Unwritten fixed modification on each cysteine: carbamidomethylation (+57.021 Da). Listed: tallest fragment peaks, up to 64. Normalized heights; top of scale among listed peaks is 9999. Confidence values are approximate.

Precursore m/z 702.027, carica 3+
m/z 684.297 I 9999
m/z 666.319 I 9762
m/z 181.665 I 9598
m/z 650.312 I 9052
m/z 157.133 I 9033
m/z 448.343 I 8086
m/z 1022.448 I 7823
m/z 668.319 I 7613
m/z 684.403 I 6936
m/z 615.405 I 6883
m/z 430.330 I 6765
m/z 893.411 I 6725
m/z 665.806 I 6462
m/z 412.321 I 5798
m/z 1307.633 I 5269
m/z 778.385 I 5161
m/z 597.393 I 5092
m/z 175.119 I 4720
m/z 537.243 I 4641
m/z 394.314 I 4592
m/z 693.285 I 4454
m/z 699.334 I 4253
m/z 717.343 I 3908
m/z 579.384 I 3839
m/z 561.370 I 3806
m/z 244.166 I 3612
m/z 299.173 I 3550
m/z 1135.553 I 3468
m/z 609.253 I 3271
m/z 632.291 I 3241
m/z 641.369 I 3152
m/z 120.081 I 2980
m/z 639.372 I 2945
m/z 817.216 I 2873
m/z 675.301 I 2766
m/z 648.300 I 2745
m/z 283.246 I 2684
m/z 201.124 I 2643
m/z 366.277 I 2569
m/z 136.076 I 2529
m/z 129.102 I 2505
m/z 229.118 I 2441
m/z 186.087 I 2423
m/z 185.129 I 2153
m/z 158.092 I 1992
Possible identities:
- ALNAGATVVTALEDQLW(+3.99)GDR [0.40]
Neutral mass: 2103.059 Da
Fragment annotation:
mz,ion
157.133,a2
1022.448,y8
893.411,y7
1307.633,y11
778.385,y6
175.119,y1
537.243,y4
299.173,b3
1135.553,y9
185.129,b2
158.092,y1-NH3

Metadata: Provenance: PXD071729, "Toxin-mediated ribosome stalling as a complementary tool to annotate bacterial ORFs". The material is from Mycobacterium tuberculosis H37Rv. The enzyme used for digestion was trypsin. The mass spectrometer was Orbitrap Eclipse.